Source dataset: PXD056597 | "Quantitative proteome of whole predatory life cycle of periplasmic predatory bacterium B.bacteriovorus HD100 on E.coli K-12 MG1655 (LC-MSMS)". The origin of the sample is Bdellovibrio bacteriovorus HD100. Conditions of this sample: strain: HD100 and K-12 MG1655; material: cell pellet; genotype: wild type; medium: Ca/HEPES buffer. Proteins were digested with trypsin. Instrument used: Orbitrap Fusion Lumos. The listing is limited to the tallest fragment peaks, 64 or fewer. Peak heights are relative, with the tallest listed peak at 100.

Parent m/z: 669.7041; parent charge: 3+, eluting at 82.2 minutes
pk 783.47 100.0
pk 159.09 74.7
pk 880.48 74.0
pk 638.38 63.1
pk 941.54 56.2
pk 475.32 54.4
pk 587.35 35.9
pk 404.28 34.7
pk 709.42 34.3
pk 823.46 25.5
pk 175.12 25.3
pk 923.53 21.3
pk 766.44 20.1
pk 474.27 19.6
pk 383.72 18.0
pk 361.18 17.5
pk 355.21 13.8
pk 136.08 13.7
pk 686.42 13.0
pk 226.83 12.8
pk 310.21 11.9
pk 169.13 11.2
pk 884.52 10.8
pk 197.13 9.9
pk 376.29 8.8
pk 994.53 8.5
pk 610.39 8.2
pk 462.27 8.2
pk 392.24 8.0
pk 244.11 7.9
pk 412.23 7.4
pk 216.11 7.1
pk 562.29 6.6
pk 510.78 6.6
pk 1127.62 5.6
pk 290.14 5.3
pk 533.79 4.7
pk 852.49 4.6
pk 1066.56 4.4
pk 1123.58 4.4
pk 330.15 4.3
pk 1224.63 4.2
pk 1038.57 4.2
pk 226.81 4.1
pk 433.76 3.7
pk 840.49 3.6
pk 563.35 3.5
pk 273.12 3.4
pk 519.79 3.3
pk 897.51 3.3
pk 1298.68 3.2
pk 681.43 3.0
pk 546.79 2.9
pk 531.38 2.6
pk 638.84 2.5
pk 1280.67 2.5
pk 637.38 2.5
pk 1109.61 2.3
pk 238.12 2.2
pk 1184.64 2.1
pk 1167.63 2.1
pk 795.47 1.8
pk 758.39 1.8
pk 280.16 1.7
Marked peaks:
  175.12 y1 +R
  290.14 y2 +D
  361.18 y3 +A
  474.27 y4 +L
  587.35 y5 +L
  686.42 y6 +V
  783.47 y7 +P
  392.24 y7(2+)
  884.52 y8 +T
  941.54 y9 +G
  1127.62 y10 +W
  1184.64 y11 +G
  1298.68 y13 +GG
  404.28 b1 +(+304.21)-V
  475.32 b2 +A
  638.38 b3 +Y
  709.42 b4 +A
  766.44 b5 +G
  823.46 b6 +G
  880.48 b7 +G
  1066.56 b8 +W
  1123.58 b9 +G
  1224.63 b10 +T
  273.12 y2-NH3
  383.72 y7-NH3(2+)
  433.76 y8-H2O(2+)
  923.53 y9-H2O
  462.27 y9-H2O(2+)
  1109.61 y10-H2O
  1280.67 y13-H2O
  376.29 a1
  610.39 a3
  681.43 a4
  795.47 a6
  852.49 a7
  169.13 int. PV-CO
  197.13 int. PV
  216.11 int. GW-CO
  244.11 int. GW
  310.21 int. PVL
  136.08 immonium Y
  159.09 immonium W
Best match: (+304.21)-VAYAGGGWGTPVLLADR (almost certain, 99%)
PTMs: a TMTpro tag on the N-terminus
Elemental formula: C86[13C]7H144N22[15N]2O25
Theoretical neutral mass: 2006.0910 Da
Precursor mass error: -0.3 ppm
Explained intensity: 89%
Bonds covered: 16 of 16
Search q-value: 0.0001
Taxon: Bdellovibrio bacteriovorus
Neutral mass: 2006.090 Da